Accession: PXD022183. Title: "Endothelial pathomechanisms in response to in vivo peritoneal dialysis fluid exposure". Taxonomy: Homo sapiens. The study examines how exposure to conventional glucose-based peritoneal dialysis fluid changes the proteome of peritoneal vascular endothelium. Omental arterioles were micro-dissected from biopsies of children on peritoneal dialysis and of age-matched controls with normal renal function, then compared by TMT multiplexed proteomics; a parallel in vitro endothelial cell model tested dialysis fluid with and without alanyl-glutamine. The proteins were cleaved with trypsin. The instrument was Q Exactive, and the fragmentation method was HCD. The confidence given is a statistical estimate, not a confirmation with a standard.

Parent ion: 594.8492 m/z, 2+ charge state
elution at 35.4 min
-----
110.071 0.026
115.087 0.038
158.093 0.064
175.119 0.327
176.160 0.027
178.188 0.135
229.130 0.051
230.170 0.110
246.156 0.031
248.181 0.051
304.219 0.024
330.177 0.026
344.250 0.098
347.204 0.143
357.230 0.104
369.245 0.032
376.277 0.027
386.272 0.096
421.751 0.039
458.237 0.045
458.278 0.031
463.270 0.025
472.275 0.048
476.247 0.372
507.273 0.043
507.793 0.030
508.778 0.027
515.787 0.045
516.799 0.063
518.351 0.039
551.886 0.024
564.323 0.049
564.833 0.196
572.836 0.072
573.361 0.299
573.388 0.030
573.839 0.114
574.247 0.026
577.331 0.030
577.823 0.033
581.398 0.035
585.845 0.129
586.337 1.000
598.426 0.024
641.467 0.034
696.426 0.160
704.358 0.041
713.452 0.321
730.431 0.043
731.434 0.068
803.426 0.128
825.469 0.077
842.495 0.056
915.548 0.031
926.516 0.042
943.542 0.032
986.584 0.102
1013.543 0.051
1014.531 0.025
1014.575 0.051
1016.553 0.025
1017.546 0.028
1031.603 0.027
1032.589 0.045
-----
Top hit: (tmt)-RVLDETAR (confidence 0.99)
Modified residues: a TMT 6/10/11-plex tag on the N-terminus
Elemental formula: C47[13C]4H90N15[15N]O16
Explained intensity: 66%
Bonds covered: 7 of 7
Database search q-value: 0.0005
Source protein: Lamin-B2 (LMNB2, Q03252)
Observed mass: 1187.684 Da
Ion assignments: 175.119 is y1 +R, 246.156 is y2 +A, 347.204 is y3 +T, 476.247 is y4 +E, 704.358 is y6 +LD, 803.426 is y7 +V, 386.272 is b1 +(tmt)-R, 598.426 is b3 +VL, 713.452 is b4 +D, 357.230 is b4++, 842.495 is b5 +E, 421.751 is b5++, 943.542 is b6 +T, 472.275 is b6++, 1014.575 is b7 +A, 507.793 is b7++, 158.093 is y1-NH3, 229.130 is y2-NH3, 330.177 is y3-NH3, 458.237 is y4-H2O, 574.247 is y5-NH3, 581.398 is b3-NH3, 696.426 is b4-NH3, 825.469 is b5-NH3, 926.516 is b6-NH3, 463.270 is b6-H2O++, 915.548 is a6, 986.584 is a7, 585.845 is precursor-H2O++, 586.337 is precursor-NH3++, 230.170 is intact tag